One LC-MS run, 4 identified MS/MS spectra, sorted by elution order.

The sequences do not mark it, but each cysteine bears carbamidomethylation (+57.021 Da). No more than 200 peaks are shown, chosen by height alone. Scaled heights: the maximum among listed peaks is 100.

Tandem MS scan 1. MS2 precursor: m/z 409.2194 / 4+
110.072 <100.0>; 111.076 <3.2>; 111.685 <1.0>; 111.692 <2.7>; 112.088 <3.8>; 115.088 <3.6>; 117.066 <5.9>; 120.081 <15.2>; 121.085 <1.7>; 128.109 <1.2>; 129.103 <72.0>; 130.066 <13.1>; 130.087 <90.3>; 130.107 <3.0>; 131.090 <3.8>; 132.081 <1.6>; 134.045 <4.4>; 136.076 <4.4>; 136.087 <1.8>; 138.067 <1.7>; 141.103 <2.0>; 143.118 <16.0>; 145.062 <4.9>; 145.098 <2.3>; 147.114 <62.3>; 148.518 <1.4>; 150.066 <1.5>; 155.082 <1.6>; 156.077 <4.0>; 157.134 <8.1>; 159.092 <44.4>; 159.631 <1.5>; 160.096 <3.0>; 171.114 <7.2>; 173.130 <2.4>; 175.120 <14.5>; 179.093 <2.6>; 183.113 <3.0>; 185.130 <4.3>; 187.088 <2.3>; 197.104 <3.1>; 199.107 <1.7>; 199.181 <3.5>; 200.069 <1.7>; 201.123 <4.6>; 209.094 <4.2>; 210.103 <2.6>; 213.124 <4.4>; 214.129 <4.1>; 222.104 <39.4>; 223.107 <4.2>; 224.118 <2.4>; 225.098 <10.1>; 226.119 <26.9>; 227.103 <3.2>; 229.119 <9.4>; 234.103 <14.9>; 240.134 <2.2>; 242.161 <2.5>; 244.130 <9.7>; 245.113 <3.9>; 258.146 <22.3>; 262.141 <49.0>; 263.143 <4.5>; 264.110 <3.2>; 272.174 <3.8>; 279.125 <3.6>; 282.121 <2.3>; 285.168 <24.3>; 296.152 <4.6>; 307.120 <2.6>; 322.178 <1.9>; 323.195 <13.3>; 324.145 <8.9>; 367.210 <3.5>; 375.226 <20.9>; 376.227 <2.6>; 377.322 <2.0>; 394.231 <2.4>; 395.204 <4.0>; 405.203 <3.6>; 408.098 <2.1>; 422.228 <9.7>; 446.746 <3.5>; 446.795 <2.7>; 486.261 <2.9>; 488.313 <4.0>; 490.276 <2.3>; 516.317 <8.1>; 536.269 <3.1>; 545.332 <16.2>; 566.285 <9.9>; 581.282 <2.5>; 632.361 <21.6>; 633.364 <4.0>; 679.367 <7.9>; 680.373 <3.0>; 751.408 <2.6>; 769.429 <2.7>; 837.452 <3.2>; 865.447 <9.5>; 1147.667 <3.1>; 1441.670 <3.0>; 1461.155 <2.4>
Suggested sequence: (+42.01)-NKHSGLWHSGLIDK
Posterior probability: 90%
Theoretical neutral mass: 1632.8372 Da; Explained intensity: 66%
Peak identities:
ion	m/z
H immonium	110.072
H immonium M+1	111.076
internal SG-CO	117.066
y1-H2O	129.103
y1-NH3	130.087
y1-H2O M+1	130.107
y1-NH3 M+1	131.090
internal GL-CO	143.118
internal SG	145.062
y1	147.114
W immonium	159.092
W immonium M+1	160.096
internal GL	171.114
internal HS-CO	197.104
internal ID-CO	201.123
internal HS	225.098
internal ID	229.119
internal SGL-H2O	240.134
y2-H2O	244.130
y2-NH3	245.113
internal SGL	258.146
y2	262.141
y2 M+1	263.143
internal HSG-H2O	264.110
internal HSG	282.121
internal WH-CO	296.152
internal WH	324.145
y3	375.226
y3 M+1	376.227
internal HSGL	395.204
y4	488.313
b9-H2O 2+	536.269
y5	545.332
y6	632.361
y6 M+1	633.364
b6	679.367
b6 M+1	680.373
y7-H2O	751.408
y7	769.429
b7	865.447

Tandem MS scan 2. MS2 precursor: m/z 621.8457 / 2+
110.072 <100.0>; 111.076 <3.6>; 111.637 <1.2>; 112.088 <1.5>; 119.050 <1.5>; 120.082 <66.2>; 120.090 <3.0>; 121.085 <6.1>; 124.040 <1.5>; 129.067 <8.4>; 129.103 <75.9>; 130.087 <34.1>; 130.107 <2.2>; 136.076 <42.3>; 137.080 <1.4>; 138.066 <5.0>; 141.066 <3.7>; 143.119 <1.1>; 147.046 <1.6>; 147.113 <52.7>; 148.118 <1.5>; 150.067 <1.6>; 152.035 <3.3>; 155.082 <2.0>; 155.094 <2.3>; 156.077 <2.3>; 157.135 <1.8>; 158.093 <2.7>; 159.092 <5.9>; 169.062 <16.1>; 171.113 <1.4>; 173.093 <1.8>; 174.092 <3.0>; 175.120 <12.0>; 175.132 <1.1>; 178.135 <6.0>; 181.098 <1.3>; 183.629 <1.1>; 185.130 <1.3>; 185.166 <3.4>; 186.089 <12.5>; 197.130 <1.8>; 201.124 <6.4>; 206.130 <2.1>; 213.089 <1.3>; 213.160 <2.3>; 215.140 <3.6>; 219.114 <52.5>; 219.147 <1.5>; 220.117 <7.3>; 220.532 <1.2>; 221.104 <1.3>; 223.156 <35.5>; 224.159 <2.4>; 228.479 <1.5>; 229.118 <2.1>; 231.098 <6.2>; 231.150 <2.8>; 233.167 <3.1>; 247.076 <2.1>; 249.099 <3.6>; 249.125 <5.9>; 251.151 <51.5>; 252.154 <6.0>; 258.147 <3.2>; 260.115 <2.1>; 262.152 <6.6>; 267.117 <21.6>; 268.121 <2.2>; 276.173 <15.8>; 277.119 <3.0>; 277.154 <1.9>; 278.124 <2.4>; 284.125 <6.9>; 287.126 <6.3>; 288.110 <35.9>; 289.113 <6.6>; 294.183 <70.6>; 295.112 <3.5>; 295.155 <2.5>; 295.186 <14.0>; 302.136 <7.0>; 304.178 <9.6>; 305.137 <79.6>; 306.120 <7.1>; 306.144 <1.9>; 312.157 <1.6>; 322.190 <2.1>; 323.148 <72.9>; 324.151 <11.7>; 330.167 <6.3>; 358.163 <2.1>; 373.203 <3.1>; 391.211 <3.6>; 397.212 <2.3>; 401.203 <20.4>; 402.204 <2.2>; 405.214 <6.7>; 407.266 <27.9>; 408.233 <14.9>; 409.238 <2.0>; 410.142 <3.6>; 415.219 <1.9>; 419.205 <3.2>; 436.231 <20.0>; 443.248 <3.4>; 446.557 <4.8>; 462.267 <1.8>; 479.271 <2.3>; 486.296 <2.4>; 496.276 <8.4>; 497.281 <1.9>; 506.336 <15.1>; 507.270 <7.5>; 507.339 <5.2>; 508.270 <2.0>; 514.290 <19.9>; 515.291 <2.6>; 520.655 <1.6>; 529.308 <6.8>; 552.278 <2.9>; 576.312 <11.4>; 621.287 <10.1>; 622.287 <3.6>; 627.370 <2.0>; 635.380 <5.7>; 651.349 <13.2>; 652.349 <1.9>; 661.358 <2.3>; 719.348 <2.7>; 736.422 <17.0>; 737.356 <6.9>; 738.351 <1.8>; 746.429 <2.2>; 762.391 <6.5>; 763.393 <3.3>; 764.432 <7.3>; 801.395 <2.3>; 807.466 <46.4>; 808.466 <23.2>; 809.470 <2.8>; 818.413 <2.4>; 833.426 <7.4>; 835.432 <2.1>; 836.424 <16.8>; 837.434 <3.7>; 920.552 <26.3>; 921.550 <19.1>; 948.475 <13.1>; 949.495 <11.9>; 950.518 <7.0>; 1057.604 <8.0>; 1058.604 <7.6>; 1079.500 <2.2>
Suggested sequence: GQHLATEVIFK
Posterior probability: 99%
Theoretical neutral mass: 1241.6768 Da; Explained intensity: 68%
Peak identities:
ion	m/z
H immonium	110.072
H immonium M+1	111.076
F immonium	120.082
F immonium M+1	121.085
y1-H2O	129.103
y1-NH3	130.087
y1-H2O M+1	130.107
y1	147.113
y1 M+1	148.118
internal AT-H2O	155.082
internal LA-CO	157.135
a2	158.093
b2-NH3	169.062
internal AT	173.093
internal LA	185.130
internal VI-CO	185.166
b2	186.089
internal EV-CO	201.124
internal TE-H2O	213.089
internal VI	213.160
internal HL-CO	223.156
internal HL-CO M+1	224.159
internal EV	229.118
internal TE	231.098
internal HL	251.151
internal HL M+1	252.154
y2-H2O	276.173
y2-NH3	277.154
internal ATE-H2O	284.125
y2	294.183
a3	295.155
y2 M+1	295.186
internal ATE	302.136
b3-H2O	305.137
b3-NH3	306.120
internal TEV-H2O	312.157
internal HLA	322.190
b3	323.148
b3 M+1	324.151
internal TEV	330.167
internal ATEV	401.203
internal ATEV M+1	402.204
y3	407.266
internal LATE	415.219
b4-NH3	419.205
b4	436.231
a5	479.271
y4	506.336
b5	507.270
y4 M+1	507.339
b5 M+1	508.270
y9 2+	529.308
y5	635.380
b7-H2O	719.348
y6	736.422
b7	737.356
y7	807.466
y7 M+1	808.466
y7 M+2	809.470
b8-H2O	818.413
b8	836.424
b8 M+1	837.434
y8	920.552
y8 M+1	921.550
y9	1057.604
y9 M+1	1058.604

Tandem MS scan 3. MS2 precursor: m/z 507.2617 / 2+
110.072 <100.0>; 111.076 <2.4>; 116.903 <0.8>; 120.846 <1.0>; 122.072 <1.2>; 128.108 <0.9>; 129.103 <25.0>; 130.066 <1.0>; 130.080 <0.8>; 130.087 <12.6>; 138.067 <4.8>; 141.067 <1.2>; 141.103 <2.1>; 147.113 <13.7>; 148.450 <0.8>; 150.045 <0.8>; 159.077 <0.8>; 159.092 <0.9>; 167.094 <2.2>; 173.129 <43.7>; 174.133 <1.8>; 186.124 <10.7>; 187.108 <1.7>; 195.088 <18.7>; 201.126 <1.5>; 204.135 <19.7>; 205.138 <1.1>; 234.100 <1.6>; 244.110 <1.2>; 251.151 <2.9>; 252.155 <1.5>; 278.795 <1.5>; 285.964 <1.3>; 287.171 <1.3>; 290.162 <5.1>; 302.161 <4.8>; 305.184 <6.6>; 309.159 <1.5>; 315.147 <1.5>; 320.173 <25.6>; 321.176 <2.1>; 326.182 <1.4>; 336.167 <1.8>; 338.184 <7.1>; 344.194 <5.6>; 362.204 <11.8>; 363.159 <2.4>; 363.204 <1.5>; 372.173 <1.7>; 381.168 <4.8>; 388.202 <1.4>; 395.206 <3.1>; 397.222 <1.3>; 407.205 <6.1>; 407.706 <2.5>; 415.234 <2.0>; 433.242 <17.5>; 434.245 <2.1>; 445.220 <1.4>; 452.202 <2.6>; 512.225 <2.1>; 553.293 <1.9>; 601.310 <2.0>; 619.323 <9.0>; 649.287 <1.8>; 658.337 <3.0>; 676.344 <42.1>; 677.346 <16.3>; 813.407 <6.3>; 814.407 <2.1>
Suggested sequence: SLHGWAGTGK
Posterior probability: 99%
Theoretical neutral mass: 1012.5090 Da; Explained intensity: 90%
Peak identities:
ion	m/z
H immonium	110.072
H immonium M+1	111.076
y1-H2O	129.103
y1-NH3	130.087
internal GT-H2O	141.067
y1	147.113
internal GT	159.077
W immonium	159.092
internal HG-CO	167.094
a2	173.129
a2 M+1	174.133
y2-H2O	186.124
y2-NH3	187.108
internal HG	195.088
b2	201.126
y2	204.135
y2 M+1	205.138
internal GW	244.110
internal LH	251.151
y3-H2O	287.171
y3	305.184
internal GWA	315.147
b3-H2O	320.173
b3-H2O M+1	321.176
b3	338.184
y4-H2O	344.194
y4	362.204
y4 M+1	363.204
internal HGW	381.168
b4	395.206
y8 2+	407.205
y8 2+ M+1	407.706
y5-H2O	415.234
y5	433.242
y5 M+1	434.245
y6-H2O	601.310
y6	619.323
y7-H2O	658.337
y7	676.344
y7 M+1	677.346
y8	813.407
y8 M+1	814.407

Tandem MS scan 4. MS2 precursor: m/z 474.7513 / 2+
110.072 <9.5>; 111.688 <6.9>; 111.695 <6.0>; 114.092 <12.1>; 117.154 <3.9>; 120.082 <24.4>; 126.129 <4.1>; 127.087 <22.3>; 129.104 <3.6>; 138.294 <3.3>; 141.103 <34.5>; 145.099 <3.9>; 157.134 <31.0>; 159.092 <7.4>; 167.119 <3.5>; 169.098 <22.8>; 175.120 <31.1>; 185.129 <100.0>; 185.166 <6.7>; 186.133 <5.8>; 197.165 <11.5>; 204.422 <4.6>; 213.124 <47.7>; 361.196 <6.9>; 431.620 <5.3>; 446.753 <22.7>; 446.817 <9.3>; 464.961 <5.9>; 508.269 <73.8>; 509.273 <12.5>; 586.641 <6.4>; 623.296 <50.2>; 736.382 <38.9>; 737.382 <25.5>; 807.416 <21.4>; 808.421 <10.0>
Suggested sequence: (+42.01)-VALDFWR
Posterior probability: 99%
Theoretical neutral mass: 947.4865 Da; Explained intensity: 67%
Peak identities:
ion	m/z
a1	114.092
F immonium	120.082
W immonium	159.092
y1	175.120
a2	185.129
a2 M+1	186.133
b2	213.124
y2	361.196
y3	508.269
y3 M+1	509.273
y4	623.296
y5	736.382
y5 M+1	737.382
y6	807.416
y6 M+1	808.421

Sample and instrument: Species sampled: Homo sapiens. Fragment ions were generated by HCD.